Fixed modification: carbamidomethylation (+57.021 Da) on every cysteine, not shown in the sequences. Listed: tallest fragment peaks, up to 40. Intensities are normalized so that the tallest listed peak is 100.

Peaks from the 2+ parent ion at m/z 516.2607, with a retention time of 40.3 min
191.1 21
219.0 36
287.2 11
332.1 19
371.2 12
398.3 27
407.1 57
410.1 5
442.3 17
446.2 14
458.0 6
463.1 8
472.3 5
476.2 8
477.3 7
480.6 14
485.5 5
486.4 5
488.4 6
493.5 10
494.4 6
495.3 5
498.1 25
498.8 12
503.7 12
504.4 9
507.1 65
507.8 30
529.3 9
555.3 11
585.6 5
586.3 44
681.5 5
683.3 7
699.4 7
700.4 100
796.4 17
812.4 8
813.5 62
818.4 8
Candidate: AFINGSAGER(+10) [0.99]
Calculated mass: 1030.5071 Da; Mass error: -0.3 ppm; Share of listed intensity explained: 69%; Bonds covered: 6 of 9; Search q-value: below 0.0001; Species: Staphylococcus aureus
Peak assignments:
a2 191.1
b2 219.0
b3 332.1
y3 371.2
y8-H2O++ 398.3
y8++ 407.1
y4 442.3
b4 446.2
b5-NH3 486.4
parent-H2O++ 507.1
y5 529.3
y6 586.3
y7-NH3 683.3
y7 700.4
y8-NH3 796.4
y8 813.5

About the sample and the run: This sample is of Staphylococcus aureus subsp. aureus str. Newman origin. Digestion of the proteins employed trypsin. Spectra were acquired by CID fragmentation. MS2 resolution: low (0.5 m/z tolerance).